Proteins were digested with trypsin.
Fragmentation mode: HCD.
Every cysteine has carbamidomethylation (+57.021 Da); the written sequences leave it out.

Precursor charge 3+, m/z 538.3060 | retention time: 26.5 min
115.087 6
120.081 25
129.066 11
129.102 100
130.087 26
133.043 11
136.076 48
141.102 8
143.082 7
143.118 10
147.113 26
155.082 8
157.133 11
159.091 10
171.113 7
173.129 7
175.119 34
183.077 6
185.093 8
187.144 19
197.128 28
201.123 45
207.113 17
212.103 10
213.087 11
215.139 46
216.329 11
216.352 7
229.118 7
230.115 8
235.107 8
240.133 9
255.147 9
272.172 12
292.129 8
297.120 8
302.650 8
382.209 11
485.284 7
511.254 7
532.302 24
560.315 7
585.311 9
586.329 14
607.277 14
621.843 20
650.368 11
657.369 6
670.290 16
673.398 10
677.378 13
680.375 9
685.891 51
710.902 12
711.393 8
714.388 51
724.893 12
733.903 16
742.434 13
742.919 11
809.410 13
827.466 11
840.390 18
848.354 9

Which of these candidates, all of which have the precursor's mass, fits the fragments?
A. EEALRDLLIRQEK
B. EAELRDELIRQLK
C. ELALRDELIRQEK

Answer: C
b and y ion matches: 5 for A, 3 for B and 7 for C.

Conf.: 99%
Fragment assignments: 129.10 [y1-H2O]; 130.09 [y1-NH3]; 147.11 [y1]; 215.14 [a2]; 532.30 [precursor-H2O^3]; 560.32 [y4]; 650.37 [y10^2]; 673.40 [y5]; 677.38 [y11-NH3^2]; 680.38 [b6-H2O]; 685.89 [y11^2]; 724.89 [b12-H2O^2]; 733.90 [b12^2]; 742.43 [y12^2]; 809.41 [b7-H2O]